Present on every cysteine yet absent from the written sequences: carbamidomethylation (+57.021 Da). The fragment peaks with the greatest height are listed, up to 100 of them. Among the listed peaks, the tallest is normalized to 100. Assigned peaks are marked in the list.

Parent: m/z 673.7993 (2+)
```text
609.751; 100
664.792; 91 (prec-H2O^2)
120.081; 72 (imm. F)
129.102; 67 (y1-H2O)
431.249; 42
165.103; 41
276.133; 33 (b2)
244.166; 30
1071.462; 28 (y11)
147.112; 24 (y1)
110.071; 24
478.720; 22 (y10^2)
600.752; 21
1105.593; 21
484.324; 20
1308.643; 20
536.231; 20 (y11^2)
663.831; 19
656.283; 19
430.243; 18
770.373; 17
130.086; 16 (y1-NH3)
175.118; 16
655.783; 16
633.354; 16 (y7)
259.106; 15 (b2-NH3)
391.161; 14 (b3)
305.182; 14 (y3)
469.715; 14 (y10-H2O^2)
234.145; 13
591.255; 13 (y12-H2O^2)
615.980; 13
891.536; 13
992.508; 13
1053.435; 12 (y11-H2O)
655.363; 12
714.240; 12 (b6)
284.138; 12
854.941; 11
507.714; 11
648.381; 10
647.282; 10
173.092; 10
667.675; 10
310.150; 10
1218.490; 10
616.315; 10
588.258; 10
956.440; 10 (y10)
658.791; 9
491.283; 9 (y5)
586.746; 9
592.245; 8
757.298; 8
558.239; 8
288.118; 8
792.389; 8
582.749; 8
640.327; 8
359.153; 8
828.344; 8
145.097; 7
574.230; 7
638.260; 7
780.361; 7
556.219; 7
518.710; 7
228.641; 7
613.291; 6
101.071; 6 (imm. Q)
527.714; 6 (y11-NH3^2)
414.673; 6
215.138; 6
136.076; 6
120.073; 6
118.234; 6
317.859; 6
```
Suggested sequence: FQDADVAASVSAK with a calcium ion in place of two protons (+37.947 Da); the site is not settled
Posterior probability: 90%
Protein match: DUF3231 family protein (BATR1942_00400, A0ABN3Z5Q1) | Organism: Bacillus atrophaeus | Measured neutral mass: 1345.584 Da

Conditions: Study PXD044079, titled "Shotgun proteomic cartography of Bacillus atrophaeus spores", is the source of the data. This sample is of Bacillus atrophaeus ATCC 9372 origin. Conditions of this sample: strain: ATCC 9372; material: spores; extract: SDS-PAGE single band, trypsin digest. Digestion was done with trypsin. Acquisition instrument: Q Exactive HF.